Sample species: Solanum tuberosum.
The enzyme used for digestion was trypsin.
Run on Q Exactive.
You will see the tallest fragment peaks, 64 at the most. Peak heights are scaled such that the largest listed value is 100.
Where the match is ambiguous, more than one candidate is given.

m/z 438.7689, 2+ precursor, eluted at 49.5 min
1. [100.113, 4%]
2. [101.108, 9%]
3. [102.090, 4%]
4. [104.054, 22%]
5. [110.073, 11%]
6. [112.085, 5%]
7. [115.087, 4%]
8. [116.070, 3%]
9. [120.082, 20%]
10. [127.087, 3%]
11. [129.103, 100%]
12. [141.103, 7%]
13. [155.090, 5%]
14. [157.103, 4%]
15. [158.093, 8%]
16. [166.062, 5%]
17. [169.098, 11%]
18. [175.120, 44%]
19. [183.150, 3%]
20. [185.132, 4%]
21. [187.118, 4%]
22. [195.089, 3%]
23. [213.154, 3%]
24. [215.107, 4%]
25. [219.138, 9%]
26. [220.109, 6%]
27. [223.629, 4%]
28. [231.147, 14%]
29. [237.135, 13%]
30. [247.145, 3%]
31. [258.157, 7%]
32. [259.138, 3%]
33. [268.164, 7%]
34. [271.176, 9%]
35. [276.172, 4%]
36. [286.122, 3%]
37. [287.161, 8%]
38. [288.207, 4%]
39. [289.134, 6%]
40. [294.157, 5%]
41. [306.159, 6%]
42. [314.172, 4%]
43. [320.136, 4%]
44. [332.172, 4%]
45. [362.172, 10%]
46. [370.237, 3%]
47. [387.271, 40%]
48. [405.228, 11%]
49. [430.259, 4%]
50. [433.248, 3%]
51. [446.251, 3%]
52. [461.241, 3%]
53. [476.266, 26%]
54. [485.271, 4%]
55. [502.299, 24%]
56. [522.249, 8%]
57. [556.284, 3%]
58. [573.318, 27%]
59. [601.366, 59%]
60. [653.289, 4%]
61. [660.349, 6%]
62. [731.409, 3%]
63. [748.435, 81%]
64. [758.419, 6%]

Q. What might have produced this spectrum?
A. KFVDVLR
Est. probability: 99%

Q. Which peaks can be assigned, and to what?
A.
a1	101.108
F immonium	120.082
y1-17	158.093
y1	175.120
int FV	247.145
b2-18	258.157
y2-17	271.176
b2	276.172
y2	288.207
int VDV	314.172
int FVD	362.172
y3	387.271
p-17(2+)	430.259
int FVDV	461.241
y4-17	485.271
y4	502.299
y5	601.366
y6-17	731.409
y6	748.435
Further peaks fit a co-eluting peptide: VHGPMMSPAVMR, charge 3, m/z 438.22; its peaks: b2 237.135, b3 294.157, y2 306.159, y3 405.228, y4 476.266, b5 522.249, y5 573.318, b6 653.289, y6 660.349